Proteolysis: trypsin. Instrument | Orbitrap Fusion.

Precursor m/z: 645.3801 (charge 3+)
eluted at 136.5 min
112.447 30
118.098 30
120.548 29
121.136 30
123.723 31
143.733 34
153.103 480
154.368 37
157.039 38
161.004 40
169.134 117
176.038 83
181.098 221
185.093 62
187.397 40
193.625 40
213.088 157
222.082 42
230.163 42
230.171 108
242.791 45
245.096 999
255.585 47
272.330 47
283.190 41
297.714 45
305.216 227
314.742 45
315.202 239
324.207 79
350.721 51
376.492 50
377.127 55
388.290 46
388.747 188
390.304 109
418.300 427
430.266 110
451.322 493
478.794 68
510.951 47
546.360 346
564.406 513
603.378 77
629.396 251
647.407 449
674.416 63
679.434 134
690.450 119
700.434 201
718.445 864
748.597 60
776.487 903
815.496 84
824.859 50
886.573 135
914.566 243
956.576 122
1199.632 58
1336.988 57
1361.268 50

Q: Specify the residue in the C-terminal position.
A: The residue is lysine (K).

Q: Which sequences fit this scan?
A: [+304.2071]-LQTAPVPM[+15.9949]PDLK[+304.2071]
Certainty: confident, 99%

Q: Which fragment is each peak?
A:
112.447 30 n/a
118.098 30 n/a
120.548 29 n/a
121.136 30 n/a
123.723 31 n/a
143.733 34 n/a
153.103 480 n/a
154.368 37 n/a
157.039 38 n/a
161.004 40 n/a
169.134 117 n/a
176.038 83 n/a
181.098 221 n/a
185.093 62 PD-CO internal
187.397 40 n/a
193.625 40 n/a
213.088 157 PD internal
222.082 42 n/a
230.163 42 n/a
230.171 108 n/a
242.791 45 n/a
245.096 999 PM[+15.9949] internal
255.585 47 n/a
272.330 47 n/a
283.190 41 n/a
297.714 45 n/a
305.216 227 cleaved tag
314.742 45 n/a
315.202 239 n/a
324.207 79 n/a
350.721 51 n/a
376.492 50 n/a
377.127 55 n/a
388.290 46 n/a
388.747 188 y4^2
390.304 109 a1
418.300 427 b1
430.266 110 n/a
451.322 493 y1
478.794 68 n/a
510.951 47 n/a
546.360 346 b2
564.406 513 y2
603.378 77 n/a
629.396 251 b3-H2O
647.407 449 b3
674.416 63 n/a
679.434 134 y3
690.450 119 a4
700.434 201 b4-H2O
718.445 864 b4
748.597 60 n/a
776.487 903 y4
815.496 84 b5
824.859 50 n/a
886.573 135 a6
914.566 243 b6
956.576 122 y6-CH4SO
1199.632 58 n/a
1336.988 57 n/a
1361.268 50 n/a